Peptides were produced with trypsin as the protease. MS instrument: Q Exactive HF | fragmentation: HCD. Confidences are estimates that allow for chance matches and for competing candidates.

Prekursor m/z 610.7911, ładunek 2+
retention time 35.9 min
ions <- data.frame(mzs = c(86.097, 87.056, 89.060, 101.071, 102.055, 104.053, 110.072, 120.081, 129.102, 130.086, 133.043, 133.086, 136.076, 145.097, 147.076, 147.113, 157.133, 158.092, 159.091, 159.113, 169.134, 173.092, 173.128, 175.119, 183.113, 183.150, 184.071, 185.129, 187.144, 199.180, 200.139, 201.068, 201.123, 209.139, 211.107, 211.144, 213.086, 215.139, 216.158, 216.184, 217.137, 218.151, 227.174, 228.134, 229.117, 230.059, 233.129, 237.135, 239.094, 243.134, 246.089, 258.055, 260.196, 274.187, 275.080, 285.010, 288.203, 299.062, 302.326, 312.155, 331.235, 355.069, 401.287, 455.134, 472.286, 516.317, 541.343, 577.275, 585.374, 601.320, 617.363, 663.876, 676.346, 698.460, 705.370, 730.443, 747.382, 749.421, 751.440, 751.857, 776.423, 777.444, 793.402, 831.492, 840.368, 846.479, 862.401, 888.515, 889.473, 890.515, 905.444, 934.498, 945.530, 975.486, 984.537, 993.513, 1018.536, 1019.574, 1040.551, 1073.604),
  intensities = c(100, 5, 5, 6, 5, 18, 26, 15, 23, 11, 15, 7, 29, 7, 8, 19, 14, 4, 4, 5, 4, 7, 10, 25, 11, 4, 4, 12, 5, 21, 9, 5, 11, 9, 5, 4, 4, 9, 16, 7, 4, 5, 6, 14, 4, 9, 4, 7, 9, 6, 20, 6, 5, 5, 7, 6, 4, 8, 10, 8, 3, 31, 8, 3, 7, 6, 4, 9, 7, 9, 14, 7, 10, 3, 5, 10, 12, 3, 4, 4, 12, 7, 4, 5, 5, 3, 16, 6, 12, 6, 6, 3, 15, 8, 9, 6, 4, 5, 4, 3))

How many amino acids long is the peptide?
10 amino acid residues.

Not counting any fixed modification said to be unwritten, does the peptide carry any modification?
Affirmative: carbamidomethylation on C8.

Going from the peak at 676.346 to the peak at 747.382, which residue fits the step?
The distance between the peaks is 71.036, which fits the residue mass of alanine (A), 71.037.

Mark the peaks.
175.119 [y1 +R], 288.203 [y2 +I], 577.275 [y4 +EC[Carbamidomethyl]], 676.346 [y5 +V], 747.382 [y6 +A], 862.401 [y7 +D], 975.486 [y8 +L], 246.089 [b2 +MN], 158.092 [y1-NH3], 86.097 [immonium L/I], 87.056 [immonium N], 102.055 [immonium E], 104.053 [immonium M], 133.043 [immonium C(cam)]

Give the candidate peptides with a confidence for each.
MNLDAVEC[Carbamidomethyl]IR [confident]

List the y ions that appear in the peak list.
y1, y2, y4, y5, y6, y7 and y8.